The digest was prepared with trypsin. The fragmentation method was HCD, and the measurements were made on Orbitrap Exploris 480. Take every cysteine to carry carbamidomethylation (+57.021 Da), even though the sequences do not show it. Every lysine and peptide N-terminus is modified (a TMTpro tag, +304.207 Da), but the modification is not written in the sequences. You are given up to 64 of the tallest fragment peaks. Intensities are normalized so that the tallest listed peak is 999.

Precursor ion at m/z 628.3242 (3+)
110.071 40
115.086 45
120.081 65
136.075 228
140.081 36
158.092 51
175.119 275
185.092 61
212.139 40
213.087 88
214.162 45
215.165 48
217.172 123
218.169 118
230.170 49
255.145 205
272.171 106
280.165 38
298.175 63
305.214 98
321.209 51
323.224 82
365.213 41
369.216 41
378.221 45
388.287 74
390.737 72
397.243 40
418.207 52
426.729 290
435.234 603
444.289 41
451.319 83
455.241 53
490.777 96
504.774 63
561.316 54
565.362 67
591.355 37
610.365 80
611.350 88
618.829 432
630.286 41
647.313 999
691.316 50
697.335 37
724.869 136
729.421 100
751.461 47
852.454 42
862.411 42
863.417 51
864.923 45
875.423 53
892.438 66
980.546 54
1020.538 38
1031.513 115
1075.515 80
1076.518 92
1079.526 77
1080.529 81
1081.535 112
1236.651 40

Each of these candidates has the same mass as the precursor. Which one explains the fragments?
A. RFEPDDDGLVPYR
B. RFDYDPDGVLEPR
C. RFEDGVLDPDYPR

It's C: RFEDGVLDPDYPR. b and y ions matched to peaks: 4 for A, 2 for B and 15 for C.

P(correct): 99%
Peak identities:
ion	m/z
y1	175.12
y2	272.17
y3	435.23
y5	647.31
y7	875.42
y9	1031.51
b3²⁺	369.22
b4	852.45
b4²⁺	426.73
b5²⁺	455.24
b6²⁺	504.77
b7²⁺	561.32
b8	1236.65
b8²⁺	618.83
b10²⁺	724.87
y1-NH3	158.09
y2-NH3	255.15
y3-NH3	418.21
y5-NH3	630.29
b2-NH3	591.36
b5-NH3	892.44
int(DP-CO)	185.09
int(DP)	213.09
immonium F	120.08
immonium Y	136.08
whole tag	305.21